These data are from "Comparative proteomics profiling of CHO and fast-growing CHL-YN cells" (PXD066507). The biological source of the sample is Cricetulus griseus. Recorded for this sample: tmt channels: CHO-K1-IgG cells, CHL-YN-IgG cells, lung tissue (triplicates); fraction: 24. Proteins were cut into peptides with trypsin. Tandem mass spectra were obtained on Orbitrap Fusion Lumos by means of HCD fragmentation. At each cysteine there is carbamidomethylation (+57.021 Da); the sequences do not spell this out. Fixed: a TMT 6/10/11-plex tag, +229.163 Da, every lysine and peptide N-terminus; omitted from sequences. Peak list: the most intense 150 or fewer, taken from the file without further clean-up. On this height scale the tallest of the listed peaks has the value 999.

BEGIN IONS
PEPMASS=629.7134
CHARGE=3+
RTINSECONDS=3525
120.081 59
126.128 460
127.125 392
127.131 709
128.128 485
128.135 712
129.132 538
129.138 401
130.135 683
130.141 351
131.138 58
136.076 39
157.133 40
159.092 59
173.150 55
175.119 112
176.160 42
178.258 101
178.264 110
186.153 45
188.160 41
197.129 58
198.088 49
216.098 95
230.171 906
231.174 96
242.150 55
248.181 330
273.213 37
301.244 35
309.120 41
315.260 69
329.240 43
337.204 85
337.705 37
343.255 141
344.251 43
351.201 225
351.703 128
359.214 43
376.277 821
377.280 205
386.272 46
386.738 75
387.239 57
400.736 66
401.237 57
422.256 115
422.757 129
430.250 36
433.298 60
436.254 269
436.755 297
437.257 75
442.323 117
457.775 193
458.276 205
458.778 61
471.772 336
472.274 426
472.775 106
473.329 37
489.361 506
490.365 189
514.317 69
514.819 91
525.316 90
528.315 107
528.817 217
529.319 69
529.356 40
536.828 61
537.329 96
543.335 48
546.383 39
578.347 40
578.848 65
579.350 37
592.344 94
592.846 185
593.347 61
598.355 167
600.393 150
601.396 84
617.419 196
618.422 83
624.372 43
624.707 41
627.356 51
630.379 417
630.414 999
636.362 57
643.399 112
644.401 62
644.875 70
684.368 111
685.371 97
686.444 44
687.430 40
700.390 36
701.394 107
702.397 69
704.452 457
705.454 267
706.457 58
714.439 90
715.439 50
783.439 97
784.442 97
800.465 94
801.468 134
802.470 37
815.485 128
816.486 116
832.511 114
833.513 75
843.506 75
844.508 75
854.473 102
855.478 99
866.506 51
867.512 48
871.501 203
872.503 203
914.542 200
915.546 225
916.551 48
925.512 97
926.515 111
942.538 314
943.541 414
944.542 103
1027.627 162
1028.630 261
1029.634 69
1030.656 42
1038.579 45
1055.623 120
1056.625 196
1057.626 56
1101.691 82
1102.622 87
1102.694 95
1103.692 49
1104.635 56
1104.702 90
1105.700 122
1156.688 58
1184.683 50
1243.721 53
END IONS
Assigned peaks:
376.277 → y(1) +K
489.361 → y(2) +L
617.419 → y(3) +Q
704.452 → y(4) +S
832.511 → y(5) +Q
386.272 → b(1) +R
701.394 → b(3) +WE
351.201 → b(3)++
800.465 → b(4) +V
400.736 → b(4)++
871.501 → b(5) +A
436.254 → b(5)++
942.538 → b(6) +A
471.772 → b(6)++
1055.623 → b(7) +L
528.315 → b(7)++
592.344 → b(8)++ +Q
600.393 → y(3)-NH3
686.444 → y(4)-H2O
687.430 → y(4)-NH3
815.485 → y(5)-NH3
684.368 → b(3)-NH3
783.439 → b(4)-NH3
854.473 → b(5)-NH3
925.512 → b(6)-NH3
843.506 → a(5)
914.542 → a(6)
1027.627 → a(7)
242.150 → internal VAA
159.092 → imm W
230.171 → whole tag
126.128 → tag reporter
127.125 → tag reporter
127.131 → tag reporter
128.128 → tag reporter
128.135 → tag reporter
129.132 → tag reporter
129.138 → tag reporter
130.135 → tag reporter
130.141 → tag reporter
131.138 → tag reporter
231.174 → whole tag iso1
351.703 → b(3)++ iso1
377.280 → y(1) iso1
401.237 → b(4)++ iso1
436.755 → b(5)++ iso1
437.257 → b(5)++ iso2
490.365 → y(2) iso1
601.396 → y(3)-NH3 iso1
618.422 → y(3) iso1
685.371 → b(3)-NH3 iso1
702.397 → b(3) iso1
705.454 → y(4) iso1
706.457 → y(4) iso2
784.442 → b(4)-NH3 iso1
816.486 → y(5)-NH3 iso1
833.513 → y(5) iso1
844.508 → a(5) iso1
855.478 → b(5)-NH3 iso1
872.503 → b(5) iso1
915.546 → a(6) iso1
916.551 → a(6) iso2
926.515 → b(6)-NH3 iso1
Assignment: RWEVAALQSQLK
Assignment confidence: firm
Molecular formula: C80[13C]8H145N21[15N]2O22
Mass error: +2.1 ppm
Matched intensity: 61%
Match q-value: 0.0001
Precursor neutral mass: 1886.118 Da
Stretches of unproven order: W2-E3